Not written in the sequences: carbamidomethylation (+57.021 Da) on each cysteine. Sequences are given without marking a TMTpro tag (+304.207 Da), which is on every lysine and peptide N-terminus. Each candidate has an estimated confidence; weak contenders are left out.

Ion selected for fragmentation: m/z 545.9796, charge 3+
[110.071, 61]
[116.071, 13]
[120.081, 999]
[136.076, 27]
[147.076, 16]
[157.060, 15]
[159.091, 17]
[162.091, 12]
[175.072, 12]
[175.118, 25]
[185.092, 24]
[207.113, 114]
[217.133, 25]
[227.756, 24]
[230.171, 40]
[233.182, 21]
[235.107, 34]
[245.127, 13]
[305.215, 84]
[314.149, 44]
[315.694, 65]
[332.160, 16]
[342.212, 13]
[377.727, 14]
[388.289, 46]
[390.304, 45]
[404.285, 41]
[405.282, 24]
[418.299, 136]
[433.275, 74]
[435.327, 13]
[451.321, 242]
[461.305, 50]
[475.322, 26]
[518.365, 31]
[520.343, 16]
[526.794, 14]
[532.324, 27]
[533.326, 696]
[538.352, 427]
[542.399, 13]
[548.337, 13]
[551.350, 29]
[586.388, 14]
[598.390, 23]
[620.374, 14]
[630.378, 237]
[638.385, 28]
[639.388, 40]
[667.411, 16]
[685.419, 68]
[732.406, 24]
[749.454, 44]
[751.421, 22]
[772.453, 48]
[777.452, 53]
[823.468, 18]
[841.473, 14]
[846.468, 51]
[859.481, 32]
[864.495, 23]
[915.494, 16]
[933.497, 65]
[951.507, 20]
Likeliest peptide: LDPFSSFSK
Posterior probability: 99%
Other possibilities: -
Elemental formula: C64[13C]14H120N12[15N]4O21 | Calculated mass: 1634.9165 Da | Explained intensity: 79% | Bonds covered: 8 of 8 | Species: Homo sapiens
Fragment matches:
mz,ion
451.321,y1
538.352,y2
685.419,y3
772.453,y4
859.481,y5
418.299,b1
533.326,b2
630.378,b3
777.452,b4
951.507,b6
520.343,y2-H2O
667.411,y3-H2O
377.727,y4-H2O++
841.473,y5-H2O
846.468,b5-H2O
933.497,b6-H2O
390.304,a1
749.454,a4
147.076,int(SS-CO)
157.060,int(SS-H2O)
175.072,int(SS)
207.113,int(FS-CO)
217.133,int(PF-CO)
235.107,int(FS)
245.127,int(PF)
314.149,int(PFS-H2O)
332.160,int(PFS)
120.081,Imm-F
305.215,tag ion

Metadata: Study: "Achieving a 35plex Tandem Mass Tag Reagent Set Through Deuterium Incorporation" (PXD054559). Organism: Homo sapiens. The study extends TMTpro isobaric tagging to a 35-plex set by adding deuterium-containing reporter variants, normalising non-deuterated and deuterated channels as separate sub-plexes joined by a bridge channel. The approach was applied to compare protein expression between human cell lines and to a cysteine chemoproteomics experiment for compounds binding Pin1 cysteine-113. Experimental condition: material: cells. The peptides result from digestion with trypsin. Dissociation method: HCD.